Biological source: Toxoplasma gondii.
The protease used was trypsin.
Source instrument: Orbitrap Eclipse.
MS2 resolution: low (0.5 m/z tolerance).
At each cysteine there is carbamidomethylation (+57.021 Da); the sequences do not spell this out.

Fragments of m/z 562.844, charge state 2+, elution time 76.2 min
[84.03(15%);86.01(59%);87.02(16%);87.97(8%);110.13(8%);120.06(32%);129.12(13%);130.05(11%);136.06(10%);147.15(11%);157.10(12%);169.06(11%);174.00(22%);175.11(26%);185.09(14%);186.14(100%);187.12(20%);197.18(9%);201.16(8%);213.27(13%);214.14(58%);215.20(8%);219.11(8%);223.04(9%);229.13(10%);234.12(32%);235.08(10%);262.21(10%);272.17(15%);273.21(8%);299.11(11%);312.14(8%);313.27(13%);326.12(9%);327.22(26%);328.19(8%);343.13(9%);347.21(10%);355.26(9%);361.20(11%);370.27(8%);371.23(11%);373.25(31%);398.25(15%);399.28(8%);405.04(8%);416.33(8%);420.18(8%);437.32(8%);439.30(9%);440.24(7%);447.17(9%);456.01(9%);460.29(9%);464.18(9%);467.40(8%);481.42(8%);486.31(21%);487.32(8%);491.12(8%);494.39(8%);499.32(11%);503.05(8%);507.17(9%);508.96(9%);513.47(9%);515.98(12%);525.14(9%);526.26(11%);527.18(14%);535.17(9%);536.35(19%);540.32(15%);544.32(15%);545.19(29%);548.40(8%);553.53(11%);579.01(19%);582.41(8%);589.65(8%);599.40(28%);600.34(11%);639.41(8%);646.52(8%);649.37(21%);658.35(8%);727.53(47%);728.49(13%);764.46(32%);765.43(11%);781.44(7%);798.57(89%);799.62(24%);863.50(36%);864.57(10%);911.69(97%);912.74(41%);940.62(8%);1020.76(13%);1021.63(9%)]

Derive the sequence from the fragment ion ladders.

The uncharged mass of the precursor at m/z 562.844 (2+) is 1123.673 Da.

y ions read from the C-terminal end; the starting point is water plus a proton (19.018):
y1 175.11: +156.09 = R
y2 272.17: +97.06 = P
y3 373.25: +101.08 = T
y4 486.31: +113.06 = L/I
y5 599.40: +113.09 = L/I
y6 727.53: +128.13 = K/Q
y7 798.57: +71.04 = A
y8 911.69: +113.12 = L/I
Intact peptide (MH+) less the final y ion: 212.99 = tentatively G + R, or N + V, order unknown

The b ladder begins at 1.007 (a proton) and is read from the N-terminus:
b2 214.14: +213.13 = tentatively G + R, or N + V, order unknown
b3 327.22: +113.08 = L/I
b4 398.25: +71.03 = A
b5 526.26: +128.01 = K/Q
b6 639.41: +113.15 = L/I

These steps get as far as <gap 213.13>LA(K/Q)LLTPR, leaving the gaps open. I and L are not distinguished.

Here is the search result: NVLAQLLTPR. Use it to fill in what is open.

213.13 Da is NV, whose residues add up to 213.111.
Calculated mass 1123.671 Da; observed 1123.673 Da.

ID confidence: high
Assignments: 86.01 is immonium L/I; 157.10 is y1-H2O; 175.11 is y1; 186.14 is a2; 197.18 is b2-NH3; 214.14 is b2; 272.17 is y2; 327.22 is b3; 355.26 is y3-H2O or y6-H2O^2+; 370.27 is a4; 373.25 is y3; 398.25 is b4; 486.31 is y4; 487.32 is y4 13C; 526.26 is b5; 582.41 is y5-NH3; 599.40 is y5; 600.34 is y5 13C; 639.41 is b6; 727.53 is y6; 728.49 is y6 13C; 781.44 is y7-NH3; 798.57 is y7; 799.62 is y7 13C; 911.69 is y8; 912.74 is y8 13C